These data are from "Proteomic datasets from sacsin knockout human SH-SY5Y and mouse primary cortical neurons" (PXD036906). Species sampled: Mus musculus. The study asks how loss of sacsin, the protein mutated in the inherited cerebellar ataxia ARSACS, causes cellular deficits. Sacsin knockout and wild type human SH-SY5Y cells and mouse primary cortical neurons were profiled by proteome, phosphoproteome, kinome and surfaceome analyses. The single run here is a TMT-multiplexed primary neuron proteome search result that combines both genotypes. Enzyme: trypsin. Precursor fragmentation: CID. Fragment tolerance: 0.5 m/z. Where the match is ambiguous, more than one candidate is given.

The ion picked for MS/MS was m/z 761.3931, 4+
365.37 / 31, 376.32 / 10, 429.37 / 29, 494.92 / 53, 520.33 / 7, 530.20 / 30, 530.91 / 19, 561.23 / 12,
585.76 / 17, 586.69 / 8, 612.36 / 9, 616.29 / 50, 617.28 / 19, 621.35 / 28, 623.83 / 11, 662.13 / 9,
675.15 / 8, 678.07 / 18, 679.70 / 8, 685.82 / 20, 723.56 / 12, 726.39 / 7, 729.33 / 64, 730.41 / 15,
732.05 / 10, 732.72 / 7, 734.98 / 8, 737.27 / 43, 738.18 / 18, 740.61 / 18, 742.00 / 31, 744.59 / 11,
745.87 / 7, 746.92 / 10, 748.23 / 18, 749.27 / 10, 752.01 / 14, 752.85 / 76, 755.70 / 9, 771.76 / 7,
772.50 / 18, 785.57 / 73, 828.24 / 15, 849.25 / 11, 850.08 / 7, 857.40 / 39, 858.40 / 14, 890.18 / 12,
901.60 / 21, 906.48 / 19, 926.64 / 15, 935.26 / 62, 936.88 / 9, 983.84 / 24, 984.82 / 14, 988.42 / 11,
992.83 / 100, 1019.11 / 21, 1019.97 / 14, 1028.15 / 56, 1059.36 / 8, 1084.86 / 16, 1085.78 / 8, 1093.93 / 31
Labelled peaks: 376.32 -> y1, 561.23 -> y3, 675.15 -> y4, 520.33 -> y7^2, 585.76 -> y8^2, 621.35 -> y9^2, 678.07 -> y10^2, 742.00 -> y11^2, 785.57 -> y12^2, 849.25 -> y13^2, 906.48 -> y14^2, 935.26 -> y15^2, 623.83 -> y15^3, 992.83 -> y16^2, 662.13 -> y16^3, 1028.15 -> y17^2, 685.82 -> y17^3, 1093.93 -> y18^2, 616.29 -> b4, 729.33 -> b5, 857.40 -> b6, 988.42 -> b7, 737.27 -> b12^2, 901.60 -> b15^2, 936.88 -> b16^2, 771.76 -> b13-18^2, 617.28 -> b4 isotope, 730.41 -> b5 isotope, 858.40 -> b6 isotope
Match: (tmt)-DSALIQMADGNQSQLAMNHLNGQK(tmt)
Confidence in the match: 99%
Competing matches: n/a
Modified residues: a TMT 6/10/11-plex tag on the N-terminus and a TMT 6/10/11-plex tag on K24; Calculated monoisotopic mass: 3041.5428 Da; Mass error: +0.2 ppm; Matched intensity: 58%; Backbone bonds with an ion: 17 of 23; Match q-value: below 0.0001; Protein match: Polypyrimidine tract-binding protein 2 (Ptbp2, Q91Z31); Position in protein: 376-399; Precursor neutral mass: 3041.543 Da; Residues the ladder does not order: D1-L4, N18-L20, G22-Q23